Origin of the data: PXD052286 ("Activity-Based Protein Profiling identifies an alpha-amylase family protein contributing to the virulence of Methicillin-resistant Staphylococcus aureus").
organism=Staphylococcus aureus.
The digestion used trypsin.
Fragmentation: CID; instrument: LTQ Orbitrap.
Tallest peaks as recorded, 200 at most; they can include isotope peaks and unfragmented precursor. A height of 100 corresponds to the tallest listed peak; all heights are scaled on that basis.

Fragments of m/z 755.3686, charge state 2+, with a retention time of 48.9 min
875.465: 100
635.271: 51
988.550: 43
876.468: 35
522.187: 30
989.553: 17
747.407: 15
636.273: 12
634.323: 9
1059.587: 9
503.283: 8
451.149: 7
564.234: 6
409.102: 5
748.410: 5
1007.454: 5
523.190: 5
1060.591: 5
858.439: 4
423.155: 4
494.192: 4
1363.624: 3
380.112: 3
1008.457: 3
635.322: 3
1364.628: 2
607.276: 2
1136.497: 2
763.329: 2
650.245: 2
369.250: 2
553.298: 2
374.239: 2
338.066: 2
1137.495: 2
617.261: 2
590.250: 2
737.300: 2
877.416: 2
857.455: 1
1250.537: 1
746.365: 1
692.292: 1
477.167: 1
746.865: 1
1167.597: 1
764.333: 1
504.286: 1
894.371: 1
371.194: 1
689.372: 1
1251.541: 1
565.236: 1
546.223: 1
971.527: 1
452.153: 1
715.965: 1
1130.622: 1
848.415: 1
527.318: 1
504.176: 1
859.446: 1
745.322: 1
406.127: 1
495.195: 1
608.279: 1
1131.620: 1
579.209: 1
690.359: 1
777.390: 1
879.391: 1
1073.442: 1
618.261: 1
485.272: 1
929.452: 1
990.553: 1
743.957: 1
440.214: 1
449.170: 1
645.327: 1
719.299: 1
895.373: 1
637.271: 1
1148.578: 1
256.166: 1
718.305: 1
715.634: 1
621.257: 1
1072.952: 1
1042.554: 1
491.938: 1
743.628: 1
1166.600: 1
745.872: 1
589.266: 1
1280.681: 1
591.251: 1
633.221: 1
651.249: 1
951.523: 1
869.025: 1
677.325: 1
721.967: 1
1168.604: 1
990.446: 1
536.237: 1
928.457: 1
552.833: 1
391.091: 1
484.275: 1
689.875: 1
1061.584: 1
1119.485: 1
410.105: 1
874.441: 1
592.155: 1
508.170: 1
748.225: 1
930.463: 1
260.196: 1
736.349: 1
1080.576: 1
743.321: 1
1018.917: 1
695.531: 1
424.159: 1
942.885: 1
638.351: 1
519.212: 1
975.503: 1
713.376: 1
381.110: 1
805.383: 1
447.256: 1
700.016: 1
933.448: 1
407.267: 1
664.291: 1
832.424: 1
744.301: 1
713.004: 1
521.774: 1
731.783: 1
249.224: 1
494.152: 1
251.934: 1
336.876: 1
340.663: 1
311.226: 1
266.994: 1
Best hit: IC(triox)DAAIQLMENIK (85%)
PTMs: trioxidation on C2; Monoisotopic mass: 1508.7215 Da; Error: +0.8 ppm; Bonds covered: 10 of 12; Source protein: Pyruvate carboxylase (pycA, A0A0H3JRU9); Taxon: Staphylococcus aureus; Precursor neutral mass: 1508.723 Da
Ion assignments: 256.166: internal AAI, 260.196: y2, 338.066: internal C(triox)DA, 371.194: internal DAAI, 374.239: y3, 380.112: b3, 409.102: internal C(triox)DAA, 410.105: internal C(triox)DAA+i, 423.155: a4, 424.159: a4+i, 451.149: b4, 452.153: b4+i, 485.272: y4-H2O, 494.192: a5, 495.195: a5+i, 503.283: y4, 504.176: b5-H2O, 504.286: y4+i, 522.187: b5, 523.190: b5+i, 607.276: a6, 608.279: a6+i, 617.261: b6-H2O, 618.261: b6-H2O+i, 634.323: y5, 635.271: b6, 635.322: y5+i, 636.273: b6+i, 637.271: b6+2i, 745.322: b7-H2O, 746.365: prec-H2O^2, 746.865: prec-H2O^2+i, 747.407: y6, 748.410: y6+i, 763.329: b7, 764.333: b7+i, 857.455: y7-H2O, 858.439: y7-NH3, 859.446: y7-NH3+i, 875.465: y7, 876.468: y7+i, 971.527: y8-NH3, 988.550: y8, 989.553: y8+i, 990.553: y8+2i, 1007.454: b9, 1008.457: b9+i, 1042.554: y9-NH3, 1059.587: y9, 1060.591: y9+i, 1061.584: y9+2i, 1130.622: y10, 1131.620: y10+i, 1136.497: b10, 1137.495: b10+i, 1250.537: b11, 1251.541: b11+i, 1363.624: b12, 1364.628: b12+i